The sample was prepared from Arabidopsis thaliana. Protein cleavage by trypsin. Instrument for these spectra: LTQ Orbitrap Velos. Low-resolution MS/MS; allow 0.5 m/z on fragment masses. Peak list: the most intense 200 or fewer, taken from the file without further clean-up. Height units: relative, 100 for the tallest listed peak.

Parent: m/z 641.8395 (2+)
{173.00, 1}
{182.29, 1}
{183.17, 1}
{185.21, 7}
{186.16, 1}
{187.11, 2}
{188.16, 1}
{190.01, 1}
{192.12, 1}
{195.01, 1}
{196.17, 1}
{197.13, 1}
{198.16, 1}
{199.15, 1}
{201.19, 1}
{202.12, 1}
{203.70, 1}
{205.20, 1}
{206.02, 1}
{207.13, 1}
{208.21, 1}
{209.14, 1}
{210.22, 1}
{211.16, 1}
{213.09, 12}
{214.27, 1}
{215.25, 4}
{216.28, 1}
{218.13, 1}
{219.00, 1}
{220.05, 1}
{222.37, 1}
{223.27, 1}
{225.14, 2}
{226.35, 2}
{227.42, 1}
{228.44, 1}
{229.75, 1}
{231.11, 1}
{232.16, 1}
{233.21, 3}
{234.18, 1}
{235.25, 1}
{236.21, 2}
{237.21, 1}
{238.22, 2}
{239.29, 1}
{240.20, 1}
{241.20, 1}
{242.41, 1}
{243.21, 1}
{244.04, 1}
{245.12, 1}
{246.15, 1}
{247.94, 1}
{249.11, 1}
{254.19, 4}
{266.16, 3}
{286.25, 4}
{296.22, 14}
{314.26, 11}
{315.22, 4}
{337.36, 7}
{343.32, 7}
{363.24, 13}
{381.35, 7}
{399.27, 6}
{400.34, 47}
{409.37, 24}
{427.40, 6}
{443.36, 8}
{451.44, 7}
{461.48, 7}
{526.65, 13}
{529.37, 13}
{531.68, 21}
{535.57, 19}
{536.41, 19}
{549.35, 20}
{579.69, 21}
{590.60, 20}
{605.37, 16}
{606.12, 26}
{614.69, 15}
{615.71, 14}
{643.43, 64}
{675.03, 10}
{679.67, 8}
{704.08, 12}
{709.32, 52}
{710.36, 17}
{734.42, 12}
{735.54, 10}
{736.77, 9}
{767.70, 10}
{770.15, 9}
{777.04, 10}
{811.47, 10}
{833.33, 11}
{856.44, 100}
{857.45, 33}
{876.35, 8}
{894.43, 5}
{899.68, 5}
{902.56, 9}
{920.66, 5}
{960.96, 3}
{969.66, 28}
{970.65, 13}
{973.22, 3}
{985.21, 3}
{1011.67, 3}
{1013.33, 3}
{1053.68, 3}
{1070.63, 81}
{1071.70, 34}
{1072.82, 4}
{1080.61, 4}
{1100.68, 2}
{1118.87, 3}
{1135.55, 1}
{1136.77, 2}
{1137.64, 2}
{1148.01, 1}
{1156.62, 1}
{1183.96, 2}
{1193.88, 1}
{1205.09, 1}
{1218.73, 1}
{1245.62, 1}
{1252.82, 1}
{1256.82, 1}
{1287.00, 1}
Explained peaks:
y3 +SEK 363.24
y5 +SV 549.35
y6 +C[+57.0215] 709.32
y7 +F 856.44
y8 +I 969.66
y9 +T 1070.63
b2 +VI 213.09
b3 +T 314.26
b4 +I 427.40
b6 +FC[+57.0215] 734.42
b8 +SV 920.66
y5-H2O²⁺ 266.16
b3-H2O 296.22
b4-H2O 409.37
b8-H2O 902.56
a2 185.21
a3 286.25
a4 399.27
y6 13C 710.36
y7 13C 857.45
y8 13C 970.65
y9 13C 1071.70
Proposed peptide: VITIFC[+57.0215]SVSEK, 99%
Formula: C57H95N13O18S | Error: +0.4 ppm | Intensity explained: 47% | Bonds covered: 6 of 10